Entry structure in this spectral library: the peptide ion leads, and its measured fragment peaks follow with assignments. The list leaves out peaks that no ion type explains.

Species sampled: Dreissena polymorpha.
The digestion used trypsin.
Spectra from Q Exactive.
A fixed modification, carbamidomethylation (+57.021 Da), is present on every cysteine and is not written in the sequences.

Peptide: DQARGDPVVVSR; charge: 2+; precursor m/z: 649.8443
112.087 6 R-17 immonium
158.091 11 y1-17
175.119 44 y1
244.093 19 b2
245.124 11 y2-17
262.150 10 y2
361.221 6 y3
528.254 14 b5
592.330 47 y11(2+)
640.839 13 p-18(2+)
643.275 60 b6
656.408 100 y6
828.459 6 y8
839.408 14 b8
938.477 12 b9
1009.543 5 a10
1037.553 4 b10
Confidence: high, 99%

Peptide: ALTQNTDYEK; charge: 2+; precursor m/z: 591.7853
84.045 14 E-18 immonium
84.081 36 K-17 immonium
86.097 78 L/I immonium
101.071 13 Q immonium
102.056 11 E immonium
129.102 63 y1-18
130.086 16 y1-17
136.076 51 Y immonium
147.113 34 y1
157.134 100 a2
185.128 41 b2
258.145 11 y2-18
276.156 9 y2
439.218 21 y3
554.246 9 y4
655.291 17 y5
769.339 42 y6
880.370 21 y7-17
998.443 41 y8
Confidence: high, 99%

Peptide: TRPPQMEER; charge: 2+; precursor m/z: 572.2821
84.045 35 E-18 immonium
101.071 32 Q immonium
102.055 17 E immonium
104.053 9 M immonium
175.119 59 y1
241.129 81 b2-17
258.155 42 b2
287.135 11 y2-17
304.160 72 y2
395.184 10 y6(2+)
443.709 46 y7(2+)
789.353 10 y6
840.408 32 b7
869.370 9 y7-17
886.408 100 y7
969.460 11 b8
Confidence: fairly high, 95%

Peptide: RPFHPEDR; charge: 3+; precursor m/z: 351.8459
110.071 100 H immonium
112.087 4 R-17 immonium
120.081 7 F immonium
175.119 31 y1
254.161 7 b2
258.624 34 y4(2+)
290.147 20 y2
373.234 6 a3
401.233 30 b3
419.189 21 y3
510.293 18 a4
516.242 29 y4
538.291 8 b4
Confidence: high, 99%

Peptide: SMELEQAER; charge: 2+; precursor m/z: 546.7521
84.045 16 E-18 immonium
86.097 100 L/I immonium
101.071 9 Q immonium
102.055 14 E immonium
104.053 13 M immonium
175.119 23 y1
191.085 37 a2
219.080 20 b2
348.123 8 b3
375.198 4 y3
503.254 11 y4
632.298 16 y5
745.383 22 y6
856.406 3 y7-18
874.423 26 y7
Confidence: high, 99%

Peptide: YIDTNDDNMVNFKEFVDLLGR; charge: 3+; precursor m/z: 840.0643
175.118 15 y1
232.140 11 y2
249.160 100 a2
277.154 18 b2
345.223 4 y3
446.153 4 DTND internal
458.308 30 y4
573.333 16 y5
672.405 10 y6
819.476 22 y7
948.511 33 y8
1059.575 10 y9-17
1076.616 20 y9
1121.526 11 y19(2+)
1223.678 15 y10
1320.694 11 y11-17
1337.722 40 y11
1419.749 4 y12-17
1436.794 18 y12
Confidence: fairly high, 90%